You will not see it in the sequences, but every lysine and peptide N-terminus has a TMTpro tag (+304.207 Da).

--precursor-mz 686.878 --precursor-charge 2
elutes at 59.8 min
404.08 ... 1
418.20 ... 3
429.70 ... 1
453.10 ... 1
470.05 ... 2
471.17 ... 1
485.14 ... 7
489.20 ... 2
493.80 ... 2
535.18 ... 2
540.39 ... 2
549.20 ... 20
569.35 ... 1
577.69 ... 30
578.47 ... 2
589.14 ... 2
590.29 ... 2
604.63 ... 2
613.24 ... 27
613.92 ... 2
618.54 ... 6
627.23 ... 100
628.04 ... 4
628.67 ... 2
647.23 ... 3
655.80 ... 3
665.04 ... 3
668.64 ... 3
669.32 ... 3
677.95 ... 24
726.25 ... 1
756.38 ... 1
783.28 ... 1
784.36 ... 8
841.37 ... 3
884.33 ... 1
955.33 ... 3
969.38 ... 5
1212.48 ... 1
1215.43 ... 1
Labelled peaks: y4 at 404.08, y10 at 955.33, b1 at 418.20, b2 at 489.20, b3 at 590.29, b4 at 647.23, b5 at 784.36, b6 at 841.37, b7 at 969.38, b7++ at 485.14, b8++ at 549.20, b9++ at 577.69, b10++ at 627.23, prec-H2O++ at 677.95
Best hit: IATGHGQQGVT
Posterior probability: 99%
PTMs: only the fixed ones
Elemental formula: C52[13C]7H98N16[15N]2O19
Explained intensity: 73%
Bonds covered: 10 of 10
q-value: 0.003
Protein: Host cell factor 1 (HCFC1, P51610)
Cleavage: one end was not made by the enzyme
Order taken from the database: none

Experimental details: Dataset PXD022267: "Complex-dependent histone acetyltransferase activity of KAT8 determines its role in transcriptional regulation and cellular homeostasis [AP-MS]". Species: Homo sapiens. Conditions of this sample: strain: THP-1; material: cells, anti-FLAG immunoprecipitate; treatment: anti-FLAG pull-down; mixed bait: parental, FLAG-KANSL2, FLAG-KANSL3, FLAG-KAT8. Peptides were produced with trypsin as the protease. Which instrument and fragmentation? Orbitrap Fusion Lumos and CID. Low-resolution MS/MS; allow 0.5 m/z on fragment masses.